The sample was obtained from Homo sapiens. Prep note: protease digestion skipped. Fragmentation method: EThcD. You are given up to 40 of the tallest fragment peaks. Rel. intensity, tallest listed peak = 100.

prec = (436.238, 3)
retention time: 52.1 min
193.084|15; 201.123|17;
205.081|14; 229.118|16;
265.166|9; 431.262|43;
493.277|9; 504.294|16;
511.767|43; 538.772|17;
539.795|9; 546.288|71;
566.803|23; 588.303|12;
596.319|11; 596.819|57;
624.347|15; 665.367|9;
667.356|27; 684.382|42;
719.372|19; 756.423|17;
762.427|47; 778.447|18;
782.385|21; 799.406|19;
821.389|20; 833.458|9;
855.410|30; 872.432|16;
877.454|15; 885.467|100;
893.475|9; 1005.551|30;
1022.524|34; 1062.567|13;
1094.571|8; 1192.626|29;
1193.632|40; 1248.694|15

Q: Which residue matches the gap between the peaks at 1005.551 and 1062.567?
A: The gap amounts to 57.016; the matching residue is glycine (G) at residue mass 57.021.

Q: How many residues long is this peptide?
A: Peptide length = 12 residues.

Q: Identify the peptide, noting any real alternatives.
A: VEGKDLPEHAVL
P(correct): 0.99
Not ruled out: nothing close

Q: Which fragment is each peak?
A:
665.367,y6
778.447,y7 +L
893.475,y8 +D
539.795,y10²⁺ +GK
762.427,z7
877.454,z8 +D
1005.551,z9 +K
1062.567,z10 +G
229.118,b2 +VE
538.772,b10²⁺
588.303,b11²⁺ +V
431.262,c4
546.288,c5 +D
756.423,c7 +LP
885.467,c8 +E
1022.524,c9 +H
511.767,c9²⁺
1192.626,c11 +AV
596.819,c11²⁺
201.123,a2
1193.632,c11 iso1

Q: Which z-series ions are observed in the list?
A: z7, z8, z9 and z10.

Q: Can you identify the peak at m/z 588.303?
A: m/z 588.303 is assigned as b11²⁺, that is, the first 11 residues (VEGKDLPEHAV), charge 2+.

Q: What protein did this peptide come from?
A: Heterogeneous nuclear ribonucleoprotein U (HNRNPU, Q00839), residues 623 to 634.

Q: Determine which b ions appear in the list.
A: b2, b10 and b11.